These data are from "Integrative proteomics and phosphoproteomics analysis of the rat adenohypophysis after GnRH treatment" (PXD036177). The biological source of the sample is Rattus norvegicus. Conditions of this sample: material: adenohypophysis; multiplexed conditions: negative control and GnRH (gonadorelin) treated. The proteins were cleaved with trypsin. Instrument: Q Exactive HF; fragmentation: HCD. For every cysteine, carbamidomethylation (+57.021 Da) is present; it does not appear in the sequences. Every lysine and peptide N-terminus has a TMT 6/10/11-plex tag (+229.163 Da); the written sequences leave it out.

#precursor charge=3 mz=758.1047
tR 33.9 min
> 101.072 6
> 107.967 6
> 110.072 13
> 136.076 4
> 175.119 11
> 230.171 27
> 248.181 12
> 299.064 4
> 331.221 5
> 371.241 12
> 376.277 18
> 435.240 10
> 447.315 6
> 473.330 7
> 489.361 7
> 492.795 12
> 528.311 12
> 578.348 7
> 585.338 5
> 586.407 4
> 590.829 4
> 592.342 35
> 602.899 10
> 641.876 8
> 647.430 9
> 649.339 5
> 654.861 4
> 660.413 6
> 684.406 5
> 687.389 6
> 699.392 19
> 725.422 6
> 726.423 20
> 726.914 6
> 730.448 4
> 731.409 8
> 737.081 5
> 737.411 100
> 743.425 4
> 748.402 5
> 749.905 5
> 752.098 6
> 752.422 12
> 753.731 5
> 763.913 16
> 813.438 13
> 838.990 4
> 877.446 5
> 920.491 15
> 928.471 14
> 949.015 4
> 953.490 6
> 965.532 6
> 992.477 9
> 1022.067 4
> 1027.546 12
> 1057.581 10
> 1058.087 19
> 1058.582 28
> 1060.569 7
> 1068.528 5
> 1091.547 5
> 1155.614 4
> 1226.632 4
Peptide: THQLEDDKMNIIK
Chance of being right: 90%
Chemical formula: C91[13C]12H173N22[15N]3O29S
Calculated monoisotopic mass: 2271.2865 Da
Share of listed intensity explained: 19%
Cleavages seen: 6 of 12
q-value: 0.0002
Peak assignments: 376.277 y1; 489.361 y2; 602.899 y6(2+); 660.413 y7(2+); 838.990 y10(2+); 331.221 b1; 953.490 b6; 1068.528 b7; 949.015 b12(2+); 752.098 p-H2O(3+); 752.422 p-NH3(3+); 101.072 Q immonium; 110.072 H immonium; 230.171 tag ion
Apparently also in the isolation window: RLQQTQAQVDEVVDIM[Oxidation]R [z=3] - 175.119 y1; 435.240 y3; 649.339 y5; 748.402 y6; 877.446 y7; 992.477 y8; 1091.547 y9